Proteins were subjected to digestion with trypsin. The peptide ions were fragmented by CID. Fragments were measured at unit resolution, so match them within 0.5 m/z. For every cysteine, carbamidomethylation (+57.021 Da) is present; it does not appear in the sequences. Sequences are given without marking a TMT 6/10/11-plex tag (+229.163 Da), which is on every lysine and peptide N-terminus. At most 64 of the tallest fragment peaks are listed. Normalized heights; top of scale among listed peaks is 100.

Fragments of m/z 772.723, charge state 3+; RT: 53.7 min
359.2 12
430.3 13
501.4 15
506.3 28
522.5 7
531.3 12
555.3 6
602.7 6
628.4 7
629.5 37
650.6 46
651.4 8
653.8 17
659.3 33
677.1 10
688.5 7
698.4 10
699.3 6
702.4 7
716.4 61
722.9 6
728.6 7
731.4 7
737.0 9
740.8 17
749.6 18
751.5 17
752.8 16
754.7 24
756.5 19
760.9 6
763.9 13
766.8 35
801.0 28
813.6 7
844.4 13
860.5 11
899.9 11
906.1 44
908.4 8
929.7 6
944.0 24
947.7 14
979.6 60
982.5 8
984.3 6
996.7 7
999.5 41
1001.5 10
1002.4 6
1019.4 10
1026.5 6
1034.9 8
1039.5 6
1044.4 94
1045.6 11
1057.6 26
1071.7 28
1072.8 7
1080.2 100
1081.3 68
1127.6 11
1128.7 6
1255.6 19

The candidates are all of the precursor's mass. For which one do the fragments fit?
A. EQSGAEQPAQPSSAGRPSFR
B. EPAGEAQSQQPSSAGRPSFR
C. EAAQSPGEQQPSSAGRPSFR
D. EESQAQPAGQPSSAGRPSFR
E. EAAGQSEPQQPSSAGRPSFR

Option: C; peptide: EAAQSPGEQQPSSAGRPSFR. Matching the b and y ions to the spectrum gives 9 for A, 12 for B, 20 for C, 10 for D and 14 for E.

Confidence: 99%
Fragment ions:
* 359.2 = b1
* 430.3 = b2
* 501.4 = b3
* 506.3 = y4
* 531.3 = y10 2+
* 628.4 = b10 2+
* 629.5 = b4
* 659.3 = y12 2+
* 677.1 = b11 2+
* 688.5 = a5
* 698.4 = b5-H2O
* 702.4 = y6-NH3
* 716.4 = b5
* 752.8 = y14 2+
* 763.9 = b13 2+
* 766.8 = parent-H2O 3+
* 801.0 = y15 2+
* 844.4 = y16 2+
* 860.5 = y8-NH3
* 906.1 = b16 2+
* 908.4 = y17 2+
* 944.0 = y18 2+
* 979.6 = y19 2+
* 982.5 = b8-NH3
* 999.5 = b8
* 1071.7 = b19 2+
* 1127.6 = b9
* 1128.7 = b9 M+1
* 1255.6 = b10